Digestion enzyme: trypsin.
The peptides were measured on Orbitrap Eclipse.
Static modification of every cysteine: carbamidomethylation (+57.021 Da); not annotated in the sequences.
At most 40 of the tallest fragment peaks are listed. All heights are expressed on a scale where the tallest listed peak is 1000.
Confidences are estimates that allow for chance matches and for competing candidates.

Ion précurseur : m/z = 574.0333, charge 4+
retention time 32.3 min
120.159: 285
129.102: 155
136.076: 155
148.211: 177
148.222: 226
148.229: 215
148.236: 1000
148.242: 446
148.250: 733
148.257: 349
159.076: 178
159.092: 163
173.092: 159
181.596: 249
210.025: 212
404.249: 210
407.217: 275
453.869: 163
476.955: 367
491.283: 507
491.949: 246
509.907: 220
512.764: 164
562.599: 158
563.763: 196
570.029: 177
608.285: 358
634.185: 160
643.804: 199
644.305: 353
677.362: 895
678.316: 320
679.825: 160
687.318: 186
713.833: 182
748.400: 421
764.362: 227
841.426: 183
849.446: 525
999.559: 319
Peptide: THKPDYVTDSAASATAWSTGVK, strong, 90%
PTMs: none
Molecular formula: C100H153N27O35
Theoretical neutral mass: 2292.1022 Da
Bonds covered: 9 of 21
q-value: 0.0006
Neutral mass: 2292.104 Da
Peak labels:
ion	m/z
y4	404.249
y5	491.283
y6	677.362
y7	748.400
y8	849.446
b7	841.426
b11^2	608.285
b12^2	643.804
b13^2	687.318
y1-H2O	129.102
b10-H2O^2	563.763
b13-H2O^2	678.316
b14-H2O^2	713.833
b15-H2O^2	764.362
immonium Y	136.076
immonium W	159.092